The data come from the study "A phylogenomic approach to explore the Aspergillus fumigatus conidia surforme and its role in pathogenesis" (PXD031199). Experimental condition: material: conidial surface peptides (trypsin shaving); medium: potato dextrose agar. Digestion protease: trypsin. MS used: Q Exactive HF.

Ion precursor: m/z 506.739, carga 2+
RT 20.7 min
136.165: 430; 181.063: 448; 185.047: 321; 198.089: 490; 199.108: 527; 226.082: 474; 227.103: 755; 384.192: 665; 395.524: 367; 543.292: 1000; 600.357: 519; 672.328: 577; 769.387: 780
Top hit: QDPEAAPER [85%]
Mods: none; Chemical formula: C41H65N13O17; Theoretical neutral mass: 1011.4621 Da; Explained intensity: 65%; Bonds covered: 3 of 8; Precursor neutral mass: 1011.463 Da; Order not shown by the fragments: Q1-D2, A5-R9
Peak identities: 543.29 (y5), 769.39 (y7), 227.10 (int(PE)), 384.19 (y3-NH3), 672.33 (y6), 199.11 (int(PE-CO)), 226.08 (b2-H2O)